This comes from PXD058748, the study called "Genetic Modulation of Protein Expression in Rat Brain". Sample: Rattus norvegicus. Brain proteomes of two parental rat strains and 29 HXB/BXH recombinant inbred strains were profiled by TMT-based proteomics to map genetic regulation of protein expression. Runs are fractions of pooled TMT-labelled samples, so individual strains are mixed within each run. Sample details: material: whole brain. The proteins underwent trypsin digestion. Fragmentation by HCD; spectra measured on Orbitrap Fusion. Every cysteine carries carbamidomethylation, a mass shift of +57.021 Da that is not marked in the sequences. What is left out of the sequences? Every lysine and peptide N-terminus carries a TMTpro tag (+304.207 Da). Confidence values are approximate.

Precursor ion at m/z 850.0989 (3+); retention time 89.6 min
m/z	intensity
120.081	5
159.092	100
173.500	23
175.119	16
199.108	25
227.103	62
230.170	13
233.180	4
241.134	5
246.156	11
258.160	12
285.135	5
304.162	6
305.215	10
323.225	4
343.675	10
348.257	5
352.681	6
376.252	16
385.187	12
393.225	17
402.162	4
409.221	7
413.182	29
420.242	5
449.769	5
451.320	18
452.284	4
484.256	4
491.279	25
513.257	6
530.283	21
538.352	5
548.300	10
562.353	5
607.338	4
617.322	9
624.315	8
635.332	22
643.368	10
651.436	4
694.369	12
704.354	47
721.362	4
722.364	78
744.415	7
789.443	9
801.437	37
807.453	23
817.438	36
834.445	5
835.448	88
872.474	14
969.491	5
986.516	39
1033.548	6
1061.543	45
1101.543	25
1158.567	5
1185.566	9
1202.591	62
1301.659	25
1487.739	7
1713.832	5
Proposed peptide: ADGSSLPEWVTDNAGTLHFAR
Probability: 0.99
Bonds covered: 19 of 20; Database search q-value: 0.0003
Fragment annotation:
- imm. F, 120.081
- imm. W, 159.092
- y1, 175.119
- int. PE-CO, 199.108
- int. PE, 227.103
- y2, 246.156
- int. HF, 285.135
- cleaved tag, 305.215
- a1, 348.257
- b1, 376.252
- y3, 393.225
- int. TDNA, 402.162
- int. GTLH, 409.221
- int. PEW, 413.182
- b2, 491.279
- y4-NH3, 513.257
- y4, 530.283
- b3, 548.300
- a4, 607.338
- b4-H2O, 617.322
- b4, 635.332
- y5, 643.368
- a5, 694.369
- b5-H2O, 704.354
- b5, 722.364
- y6, 744.415
- y7, 801.437
- a6, 807.453
- b6-H2O, 817.438
- b6, 835.448
- y8, 872.474
- y9-NH3, 969.491
- y9, 986.516
- a8, 1033.548
- b8, 1061.543
- y10, 1101.543
- y11-NH3, 1185.566
- y11, 1202.591
- y12, 1301.659
- y13, 1487.739
- y15, 1713.832